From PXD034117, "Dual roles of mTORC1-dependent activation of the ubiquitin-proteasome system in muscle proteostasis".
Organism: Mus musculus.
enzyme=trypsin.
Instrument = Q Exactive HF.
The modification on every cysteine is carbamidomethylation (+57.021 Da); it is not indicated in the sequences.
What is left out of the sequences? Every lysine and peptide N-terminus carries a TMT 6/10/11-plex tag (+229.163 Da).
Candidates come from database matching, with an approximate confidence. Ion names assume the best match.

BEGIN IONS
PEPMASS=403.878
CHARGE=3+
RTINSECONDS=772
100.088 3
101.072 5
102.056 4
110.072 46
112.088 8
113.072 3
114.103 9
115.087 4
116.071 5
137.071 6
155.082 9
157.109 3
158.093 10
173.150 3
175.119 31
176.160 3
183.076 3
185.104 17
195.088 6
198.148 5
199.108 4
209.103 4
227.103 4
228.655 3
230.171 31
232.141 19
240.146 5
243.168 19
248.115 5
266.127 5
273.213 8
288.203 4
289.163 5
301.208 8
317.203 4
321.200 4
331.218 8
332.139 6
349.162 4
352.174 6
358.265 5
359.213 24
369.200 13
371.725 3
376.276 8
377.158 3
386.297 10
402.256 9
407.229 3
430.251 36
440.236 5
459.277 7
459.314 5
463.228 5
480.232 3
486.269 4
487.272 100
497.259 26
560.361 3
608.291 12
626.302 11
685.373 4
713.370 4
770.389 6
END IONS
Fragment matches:
mz,ion
175.119,y1 +R
232.141,y2 +G
369.200,y3 +H
185.104,y3^2
440.236,y4 +A
497.259,y5 +G
626.302,y6 +E
359.213,b1 +E
430.251,b2 +A
487.272,b3 +G
713.370,b5 +PE
770.389,b6 +G
157.109,y1-H2O
158.093,y1-NH3
352.174,y3-NH3
480.232,y5-NH3
608.291,y6-H2O
331.218,a1
402.256,a2
459.277,a3
685.373,a5
155.082,int. GP
195.088,int. HG
199.108,int. PE-CO
209.103,int. AH
227.103,int. PE
266.127,int. GAH
102.056,imm E
110.072,imm H
112.088,imm R-NH3
230.171,tag ion
Putative peptide: EAGPEGAHGR
ID confidence: confident
Modifications: only the fixed ones | Formula: C47[13C]4H81N16[15N]O17 | Calculated mass: 1208.6101 Da | Intensity explained: 73% | Backbone bonds with an ion: 9 of 9 | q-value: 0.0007 | Measured neutral mass: 1208.612 Da | Residues whose order the peaks leave open: none